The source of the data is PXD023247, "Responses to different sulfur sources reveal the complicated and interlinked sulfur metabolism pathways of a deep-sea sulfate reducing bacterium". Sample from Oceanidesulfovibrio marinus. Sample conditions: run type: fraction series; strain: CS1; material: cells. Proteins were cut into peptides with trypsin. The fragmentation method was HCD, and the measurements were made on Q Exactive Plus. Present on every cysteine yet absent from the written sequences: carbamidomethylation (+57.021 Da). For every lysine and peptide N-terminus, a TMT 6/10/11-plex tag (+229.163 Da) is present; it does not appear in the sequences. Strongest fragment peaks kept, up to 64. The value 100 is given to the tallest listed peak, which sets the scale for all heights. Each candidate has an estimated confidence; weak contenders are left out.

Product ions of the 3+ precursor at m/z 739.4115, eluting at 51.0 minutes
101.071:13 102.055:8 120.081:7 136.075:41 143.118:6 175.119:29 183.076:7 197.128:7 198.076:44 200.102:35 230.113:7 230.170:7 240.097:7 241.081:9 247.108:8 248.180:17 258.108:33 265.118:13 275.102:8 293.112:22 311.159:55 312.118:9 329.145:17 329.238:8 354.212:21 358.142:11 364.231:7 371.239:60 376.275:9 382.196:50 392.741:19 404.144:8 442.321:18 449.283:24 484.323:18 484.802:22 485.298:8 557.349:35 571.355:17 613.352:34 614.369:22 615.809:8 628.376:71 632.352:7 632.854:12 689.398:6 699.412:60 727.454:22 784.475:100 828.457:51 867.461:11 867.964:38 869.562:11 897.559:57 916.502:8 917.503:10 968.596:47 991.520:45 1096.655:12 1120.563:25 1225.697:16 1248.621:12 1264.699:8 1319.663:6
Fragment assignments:
175.119	y1
371.239	y3
484.323	y4
571.355	y5
628.376	y6
699.412	y7
828.457	y8
991.520	y9
1120.563	y10
1248.621	y11
1319.663	y12
329.238	b1
442.321	b2
557.349	b3
614.369	b4
727.454	b5
784.475	b6
897.559	b7
968.596	b8
1096.655	b9
1225.697	b10
354.212	y3-NH3
615.809	y11-H2O(2+)
869.562	a7
197.128	int PV
200.102	int AQ
230.113	int QE-CO
240.097	int QE-H2O
258.108	int QE
265.118	int EY-CO
275.102	int EY-H2O
293.112	int EY
329.145	int AQE
101.071	Imm-Q
102.055	Imm-E
136.075	Imm-Y
230.170	whole tag
Top candidate: VLN[Deamidated]GLGLAQEYEAGSLPVR
Est. probability: 99%
Molecular formula: C96[13C]4H163N24[15N]O31; Explained intensity: 69%; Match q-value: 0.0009; Observed mass: 2215.213 Da; Order not shown by the fragments: P17-V18